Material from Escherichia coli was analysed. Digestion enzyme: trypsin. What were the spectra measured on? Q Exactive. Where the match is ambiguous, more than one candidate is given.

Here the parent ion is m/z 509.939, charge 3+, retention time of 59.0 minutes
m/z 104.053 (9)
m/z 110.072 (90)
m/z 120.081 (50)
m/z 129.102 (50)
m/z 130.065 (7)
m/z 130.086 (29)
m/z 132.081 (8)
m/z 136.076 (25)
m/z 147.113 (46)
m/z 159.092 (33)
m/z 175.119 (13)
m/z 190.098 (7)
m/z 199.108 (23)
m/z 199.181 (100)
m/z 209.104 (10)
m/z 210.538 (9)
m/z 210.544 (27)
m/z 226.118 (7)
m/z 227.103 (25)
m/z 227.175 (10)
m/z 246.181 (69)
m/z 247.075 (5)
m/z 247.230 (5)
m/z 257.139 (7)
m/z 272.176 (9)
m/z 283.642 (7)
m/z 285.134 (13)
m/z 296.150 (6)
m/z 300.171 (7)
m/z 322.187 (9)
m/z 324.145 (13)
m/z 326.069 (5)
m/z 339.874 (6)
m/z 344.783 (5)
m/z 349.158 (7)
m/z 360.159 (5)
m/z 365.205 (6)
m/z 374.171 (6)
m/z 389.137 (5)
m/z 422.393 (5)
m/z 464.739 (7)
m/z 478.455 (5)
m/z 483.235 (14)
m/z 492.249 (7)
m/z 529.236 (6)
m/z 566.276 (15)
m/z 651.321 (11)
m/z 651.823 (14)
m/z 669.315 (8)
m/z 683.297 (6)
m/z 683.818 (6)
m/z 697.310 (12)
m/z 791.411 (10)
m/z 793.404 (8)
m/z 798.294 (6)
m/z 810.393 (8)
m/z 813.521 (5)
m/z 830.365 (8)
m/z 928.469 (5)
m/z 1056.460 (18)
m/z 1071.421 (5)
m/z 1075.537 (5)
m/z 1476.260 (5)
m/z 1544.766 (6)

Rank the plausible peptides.
* IIPEFHWIMDVK (confidence 0.99)

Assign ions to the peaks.
| m/z | ion |
|---|---|
| 147.113 | y1 |
| 246.181 | y2 |
| 492.249 | y4 |
| 791.411 | y6 |
| 928.469 | y7 |
| 464.739 | y7^2+ |
| 1075.537 | y8 |
| 651.321 | y10^2+ |
| 227.175 | b2 |
| 129.102 | y1-H2O |
| 130.086 | y1-NH3 |
| 199.181 | a2 |
| 199.108 | PE-CO internal |
| 227.103 | PE internal |
| 247.075 | MD internal |
| 257.139 | FH-CO internal |
| 272.176 | WI-CO internal |
| 285.134 | FH internal |
| 296.150 | HW-CO internal |
| 300.171 | WI internal |
| 324.145 | HW internal |
| 360.159 | IMD internal |
| 374.171 | PEF internal |
| 697.310 | PEFHW internal |
| 810.393 | PEFHWI internal |
| 104.053 | immonium M |
| 110.072 | immonium H |
| 120.081 | immonium F |
| 159.092 | immonium W |
| 651.823 | y10^2+ isotope |

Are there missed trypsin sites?
No, none.